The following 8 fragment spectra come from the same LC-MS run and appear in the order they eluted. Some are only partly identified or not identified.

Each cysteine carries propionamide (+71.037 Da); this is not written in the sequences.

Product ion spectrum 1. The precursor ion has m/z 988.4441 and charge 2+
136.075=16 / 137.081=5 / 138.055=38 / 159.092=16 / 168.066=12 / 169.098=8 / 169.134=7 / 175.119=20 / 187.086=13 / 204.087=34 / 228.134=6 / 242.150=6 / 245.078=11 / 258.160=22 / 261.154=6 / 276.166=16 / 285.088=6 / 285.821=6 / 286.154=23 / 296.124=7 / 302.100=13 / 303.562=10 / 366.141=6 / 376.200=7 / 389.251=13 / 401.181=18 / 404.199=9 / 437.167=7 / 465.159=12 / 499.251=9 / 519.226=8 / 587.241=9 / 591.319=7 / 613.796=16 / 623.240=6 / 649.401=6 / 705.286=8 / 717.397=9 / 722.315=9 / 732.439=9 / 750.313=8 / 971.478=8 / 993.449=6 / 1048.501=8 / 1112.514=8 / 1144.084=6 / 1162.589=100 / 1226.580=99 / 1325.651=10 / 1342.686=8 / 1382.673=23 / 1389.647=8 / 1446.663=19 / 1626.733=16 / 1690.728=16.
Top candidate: VWDEGYPW[+31.9898]DM[+15.9949]LFITR (prob. 0.85)
Chemical formula: C92H126N20O27S; Theoretical neutral mass: 1974.8822 Da; Explained intensity: 66%; Bonds covered: 9 of 14; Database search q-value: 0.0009; Stretches of unproven order: V1-W2, P7-M10, L11-F12
Peak identities: y1 at 175.119 | y2 at 276.166 | y3 at 389.251 | y5 at 649.401 | y9 at 1226.580 | y9^2 at 613.796 | y10 at 1389.647 | y11 at 1446.663 | y13 at 1690.728 | b2 at 286.154 | b3 at 401.181 | b5 at 587.241 | b6 at 750.313 | y6-64 at 732.439 | y8-17 at 1112.514 | y9-64 at 1162.589 | y10-64 at 1325.651 | y11-64 at 1382.673 | y13-64 at 1626.733 | a2 at 258.160 | a6 at 722.315 | DE internal at 245.078 | DEG internal at 302.100 | DEGY internal at 465.159 | Y immonium at 136.075 | W immonium at 159.092

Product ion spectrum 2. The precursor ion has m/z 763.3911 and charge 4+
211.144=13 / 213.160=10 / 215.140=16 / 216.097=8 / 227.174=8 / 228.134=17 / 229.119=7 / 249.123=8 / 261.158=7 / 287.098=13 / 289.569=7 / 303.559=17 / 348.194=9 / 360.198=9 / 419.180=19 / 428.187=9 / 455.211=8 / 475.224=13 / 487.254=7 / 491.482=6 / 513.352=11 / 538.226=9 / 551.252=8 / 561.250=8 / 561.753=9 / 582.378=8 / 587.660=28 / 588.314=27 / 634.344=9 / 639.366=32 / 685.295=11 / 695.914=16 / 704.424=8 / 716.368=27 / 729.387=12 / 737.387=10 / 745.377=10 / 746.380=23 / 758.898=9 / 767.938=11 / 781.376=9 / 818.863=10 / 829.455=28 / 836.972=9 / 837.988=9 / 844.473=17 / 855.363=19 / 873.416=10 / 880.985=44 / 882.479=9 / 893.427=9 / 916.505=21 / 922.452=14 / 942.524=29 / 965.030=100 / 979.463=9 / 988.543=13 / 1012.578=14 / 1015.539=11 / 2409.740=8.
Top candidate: HEEAAFTSFTPAPEETPRPVPYPPLLR selected as M+1 (prob. 0.90)
Chemical formula: C141H209N35O41; Theoretical neutral mass: 3048.5345 Da; Explained intensity: 30%; Bonds covered: 6 of 26; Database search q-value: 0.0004; Stretches of unproven order: H1-A5, T7-T10, P13-E14, E15-R27
Peak identities: y13^2 at 767.938 | y15^2 at 880.985 | y15^3 at 587.660 | y16^2 at 916.505 | y17^2 at 965.030 | b5 at 538.226 | b6 at 685.295 | b10^2 at 561.250 | b8-18 at 855.363 | b8-18^2 at 428.187 | b10^2 iso1 at 561.753

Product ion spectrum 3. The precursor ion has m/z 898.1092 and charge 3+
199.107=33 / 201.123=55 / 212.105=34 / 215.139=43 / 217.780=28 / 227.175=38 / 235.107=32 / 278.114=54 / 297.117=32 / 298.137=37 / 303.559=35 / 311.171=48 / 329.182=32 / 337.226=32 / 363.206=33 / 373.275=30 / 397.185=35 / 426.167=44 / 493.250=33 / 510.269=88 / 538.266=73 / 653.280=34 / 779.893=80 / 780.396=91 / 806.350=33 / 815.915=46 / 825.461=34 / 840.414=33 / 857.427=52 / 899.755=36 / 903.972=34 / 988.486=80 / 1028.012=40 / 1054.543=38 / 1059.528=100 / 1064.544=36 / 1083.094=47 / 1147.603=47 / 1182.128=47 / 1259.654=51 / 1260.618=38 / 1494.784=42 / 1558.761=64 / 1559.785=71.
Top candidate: GGYFLVDFYAPTTTVASIM[+15.9949]EHLSR selected as M+1 (prob. 0.90)
Chemical formula: C123H183N29O37S; Theoretical neutral mass: 2690.3050 Da; Explained intensity: 40%; Bonds covered: 7 of 23; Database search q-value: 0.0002; Stretches of unproven order: G1-Y3, F4-L5, D7-A10, P11-T13, T14-V15, S17-R24
Peak identities: y8 at 988.486 | y9 at 1059.528 | y11 at 1259.654 | y14 at 1558.761 | y14^2 at 779.893 | y18^2 at 1028.012 | b3 at 278.114 | b5 at 538.266 | y14-64 at 1494.784 | a5 at 510.269 | DFY internal at 426.167 | y14^2 iso1 at 780.396

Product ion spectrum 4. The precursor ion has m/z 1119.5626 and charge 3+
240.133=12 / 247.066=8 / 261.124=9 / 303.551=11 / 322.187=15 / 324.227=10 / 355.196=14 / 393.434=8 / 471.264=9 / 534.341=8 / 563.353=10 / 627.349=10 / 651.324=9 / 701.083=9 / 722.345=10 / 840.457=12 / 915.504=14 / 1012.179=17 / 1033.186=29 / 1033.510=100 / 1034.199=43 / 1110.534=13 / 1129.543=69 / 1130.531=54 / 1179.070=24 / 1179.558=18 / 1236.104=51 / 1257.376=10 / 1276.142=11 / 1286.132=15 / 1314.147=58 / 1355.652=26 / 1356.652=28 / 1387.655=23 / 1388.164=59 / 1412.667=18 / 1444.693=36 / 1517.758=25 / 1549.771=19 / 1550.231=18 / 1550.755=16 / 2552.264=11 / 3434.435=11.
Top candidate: ASVPIIM[+15.9949]GVNVGTSITSTLVSMAQSGDRDEFR selected as M+2 (prob. 0.85)
Chemical formula: C141H236N40O50S2; Theoretical neutral mass: 3353.6595 Da; Explained intensity: 45%; Bonds covered: 9 of 31; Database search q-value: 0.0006; Stretches of unproven order: A1-V3, G8-V9, G12-D27, R28-E30, F31-R32
Peak identities: y2 at 322.187 | y5 at 722.345 | y21^2 at 1129.543 | y22^2 at 1179.070 | y23^2 at 1236.104 | y25^2 at 1314.147 | y26^2 at 1387.655 | y29^3 at 1033.186 | b4 at 355.196 | y24-18 at 2552.264 | y26-64^2 at 1355.652 | b3-18 at 240.133 | b6-18 at 563.353 | PII internal at 324.227 | PIIM[+15.9949] internal at 471.264 | PIIM[+15.9949]GV internal at 627.349 | y26^2 iso1 at 1388.164

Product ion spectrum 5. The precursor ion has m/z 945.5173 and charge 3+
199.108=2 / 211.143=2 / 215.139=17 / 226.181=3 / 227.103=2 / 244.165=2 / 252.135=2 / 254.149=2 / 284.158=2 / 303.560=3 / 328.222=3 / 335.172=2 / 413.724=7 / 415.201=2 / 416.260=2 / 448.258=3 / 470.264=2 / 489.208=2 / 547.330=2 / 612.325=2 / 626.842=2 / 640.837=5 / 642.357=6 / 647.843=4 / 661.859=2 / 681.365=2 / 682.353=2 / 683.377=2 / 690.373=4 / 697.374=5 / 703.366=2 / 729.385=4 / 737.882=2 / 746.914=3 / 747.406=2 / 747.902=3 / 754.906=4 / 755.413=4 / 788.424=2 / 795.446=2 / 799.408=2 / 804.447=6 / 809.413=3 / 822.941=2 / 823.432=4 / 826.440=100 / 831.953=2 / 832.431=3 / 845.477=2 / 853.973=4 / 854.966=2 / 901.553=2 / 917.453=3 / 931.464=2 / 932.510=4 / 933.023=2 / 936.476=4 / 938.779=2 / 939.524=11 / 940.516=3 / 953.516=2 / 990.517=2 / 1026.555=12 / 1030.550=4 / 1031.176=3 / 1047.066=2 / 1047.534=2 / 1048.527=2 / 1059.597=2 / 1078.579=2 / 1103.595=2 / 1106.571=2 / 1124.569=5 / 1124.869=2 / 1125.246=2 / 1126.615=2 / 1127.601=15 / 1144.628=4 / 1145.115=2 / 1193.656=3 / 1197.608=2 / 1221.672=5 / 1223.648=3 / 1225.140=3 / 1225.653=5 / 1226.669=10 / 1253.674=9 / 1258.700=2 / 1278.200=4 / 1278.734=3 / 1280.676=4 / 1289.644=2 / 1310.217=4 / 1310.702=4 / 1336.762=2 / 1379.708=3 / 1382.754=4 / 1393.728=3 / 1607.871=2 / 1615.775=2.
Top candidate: TLLGPM[+15.9949]LLDRPLDGVVTSLPSPEQLR selected as M+1 (prob. 0.95)
Chemical formula: C125H213N33O39S; Theoretical neutral mass: 2832.5419 Da; Explained intensity: 61%; Bonds covered: 17 of 25; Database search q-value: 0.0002; Stretches of unproven order: T1-L2, P5-D9, P11-L12, Q24-R26
Peak identities: y3 at 416.260 | y5 at 642.357 | y6 at 729.385 | y7 at 826.440 | y7^2 at 413.724 | y8 at 939.524 | y8^2 at 470.264 | y9 at 1026.555 | y10 at 1127.601 | y11 at 1226.669 | y13 at 1382.754 | y17^2 at 932.510 | y22^2 at 1225.140 | y23^2 at 1253.674 | y24^2 at 1310.217 | b2 at 215.139 | b3 at 328.222 | b10 at 1126.615 | b12 at 1336.762 | b14^2 at 754.906 | b15 at 1607.871 | b15^2 at 804.447 | b16^2 at 853.973 | b22^2 at 1145.115 | y7-17 at 809.413 | y13-17^2 at 683.377 | y23-64^2 at 1221.672 | y24-64^2 at 1278.200 | b15-18^2 at 795.446 | b16-17^2 at 845.477 | PE-28 internal at 199.108 | PL internal at 211.143 | PE internal at 227.103 | LGPM[+15.9949] internal at 415.201 | b14^2 iso1 at 755.413

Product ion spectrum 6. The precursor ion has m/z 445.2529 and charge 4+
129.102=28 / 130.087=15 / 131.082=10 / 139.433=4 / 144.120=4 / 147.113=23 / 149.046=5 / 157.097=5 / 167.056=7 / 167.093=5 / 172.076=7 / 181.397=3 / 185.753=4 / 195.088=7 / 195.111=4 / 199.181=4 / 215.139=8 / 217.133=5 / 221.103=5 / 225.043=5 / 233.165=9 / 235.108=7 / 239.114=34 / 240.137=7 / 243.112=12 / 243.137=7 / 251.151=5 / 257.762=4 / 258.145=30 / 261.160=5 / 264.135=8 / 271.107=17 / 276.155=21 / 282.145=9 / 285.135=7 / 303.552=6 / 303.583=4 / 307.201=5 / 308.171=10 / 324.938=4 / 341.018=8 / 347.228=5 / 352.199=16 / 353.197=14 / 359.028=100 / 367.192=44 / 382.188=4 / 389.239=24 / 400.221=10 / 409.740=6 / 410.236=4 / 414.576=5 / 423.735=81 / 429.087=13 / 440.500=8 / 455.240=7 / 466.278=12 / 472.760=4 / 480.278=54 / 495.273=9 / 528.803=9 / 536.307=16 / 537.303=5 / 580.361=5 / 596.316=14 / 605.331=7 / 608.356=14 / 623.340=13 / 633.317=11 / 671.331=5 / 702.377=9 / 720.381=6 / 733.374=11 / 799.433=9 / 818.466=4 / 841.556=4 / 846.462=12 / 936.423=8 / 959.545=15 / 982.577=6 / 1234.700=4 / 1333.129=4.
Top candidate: THLPFHLLPPSFLEK selected as M+2 (prob. 0.99)
Chemical formula: C87H130N20O20; Theoretical neutral mass: 1774.9770 Da; Explained intensity: 59%; Bonds covered: 12 of 14; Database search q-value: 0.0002; Stretches of unproven order: T1-H2, P4-F5
Peak identities: y1 at 147.113 | y2 at 276.155 | y3 at 389.239 | y4 at 536.307 | y5 at 623.340 | b2 at 239.114 | b3 at 352.199 | b5 at 596.316 | b6 at 733.374 | b6^2 at 367.192 | b7 at 846.462 | b7^2 at 423.735 | b8 at 959.545 | b8^2 at 480.278 | b9^2 at 528.803 | y1-18 at 129.102 | y1-17 at 130.087 | y2-18 at 258.145 | y5-18 at 605.331 | y6-18 at 702.377 | y7-18 at 799.433 | y7-18^2 at 400.221 | b2-18 at 221.103 | a7 at 818.466 | PP internal at 195.111 | FL-28 internal at 233.165 | SF internal at 235.108 | HL internal at 251.151 | FL internal at 261.160 | PPS-18 internal at 264.135 | PPS internal at 282.145 | FH internal at 285.135 | PFH internal at 382.188 | HLPF internal at 495.273 | PFHLL internal at 608.356

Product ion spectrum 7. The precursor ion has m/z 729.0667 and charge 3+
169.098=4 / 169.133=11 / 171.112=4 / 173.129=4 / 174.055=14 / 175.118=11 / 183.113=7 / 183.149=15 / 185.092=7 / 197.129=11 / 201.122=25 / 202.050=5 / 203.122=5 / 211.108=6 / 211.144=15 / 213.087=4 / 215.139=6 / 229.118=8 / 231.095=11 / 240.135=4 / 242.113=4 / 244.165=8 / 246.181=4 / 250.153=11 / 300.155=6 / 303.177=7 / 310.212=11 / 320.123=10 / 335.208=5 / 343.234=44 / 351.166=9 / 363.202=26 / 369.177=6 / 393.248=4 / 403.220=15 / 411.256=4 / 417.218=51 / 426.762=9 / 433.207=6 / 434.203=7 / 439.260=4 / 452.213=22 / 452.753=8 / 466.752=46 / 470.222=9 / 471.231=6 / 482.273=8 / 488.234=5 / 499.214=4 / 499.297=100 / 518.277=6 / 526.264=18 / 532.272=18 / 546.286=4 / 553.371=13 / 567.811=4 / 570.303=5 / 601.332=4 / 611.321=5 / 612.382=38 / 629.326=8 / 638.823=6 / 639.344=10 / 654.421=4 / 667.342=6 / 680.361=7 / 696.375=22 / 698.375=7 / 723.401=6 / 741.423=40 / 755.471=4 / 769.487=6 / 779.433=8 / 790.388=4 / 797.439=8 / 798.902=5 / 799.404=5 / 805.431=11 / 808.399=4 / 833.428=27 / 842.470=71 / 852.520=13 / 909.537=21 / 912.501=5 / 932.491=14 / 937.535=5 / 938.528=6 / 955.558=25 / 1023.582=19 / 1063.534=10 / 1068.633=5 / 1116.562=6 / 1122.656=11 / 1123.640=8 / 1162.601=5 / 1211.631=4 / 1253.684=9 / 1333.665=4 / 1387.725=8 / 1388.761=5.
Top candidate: unknown

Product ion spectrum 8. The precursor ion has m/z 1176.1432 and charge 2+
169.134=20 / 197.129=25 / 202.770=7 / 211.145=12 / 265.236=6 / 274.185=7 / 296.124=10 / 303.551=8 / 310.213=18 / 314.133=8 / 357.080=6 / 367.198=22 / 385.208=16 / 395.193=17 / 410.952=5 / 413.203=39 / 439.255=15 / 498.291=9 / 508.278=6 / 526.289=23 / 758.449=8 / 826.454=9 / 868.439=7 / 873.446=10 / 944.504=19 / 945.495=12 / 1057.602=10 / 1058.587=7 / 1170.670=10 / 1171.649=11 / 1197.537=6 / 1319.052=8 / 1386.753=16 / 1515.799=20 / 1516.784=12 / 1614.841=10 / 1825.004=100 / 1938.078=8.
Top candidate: ESPVIPLVESELLADILEEVR selected as M+1 (prob. 0.99)
Chemical formula: C105H176N24O36; Theoretical neutral mass: 2349.2679 Da; Explained intensity: 77%; Bonds covered: 11 of 20; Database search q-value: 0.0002; Stretches of unproven order: E1-P3, P6-L7, S10-E11, A14-D15, I16-E19, V20-R21
Peak identities: y2 at 274.185 | y6 at 758.449 | y8 at 944.504 | y9 at 1057.602 | y10 at 1170.670 | y12 at 1386.753 | y13 at 1515.799 | y14 at 1614.841 | y16 at 1825.004 | y17 at 1938.078 | b3 at 314.133 | b4 at 413.203 | b5 at 526.289 | y19-18^2 at 1058.587 | b3-18 at 296.124 | b4-18 at 395.193 | b5-18 at 508.278 | a4 at 385.208 | a5 at 498.291 | PV-28 internal at 169.134 | PV internal at 197.129 | IP internal at 211.145 | PVI internal at 310.213 | PLVE internal at 439.255

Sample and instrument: The analysed material came from Bos taurus. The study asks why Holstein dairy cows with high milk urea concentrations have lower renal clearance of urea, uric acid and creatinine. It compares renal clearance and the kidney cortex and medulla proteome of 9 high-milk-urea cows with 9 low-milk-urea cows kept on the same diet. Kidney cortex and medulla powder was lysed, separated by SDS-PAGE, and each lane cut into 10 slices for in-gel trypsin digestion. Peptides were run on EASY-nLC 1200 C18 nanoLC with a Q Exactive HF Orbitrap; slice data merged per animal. Recorded for this sample: strain: German Holstein; material: kidney cortex and medulla; medium: total mixed ration, 15% crude protein. The digest was prepared with trypsin. Data were collected on Q Exactive HF.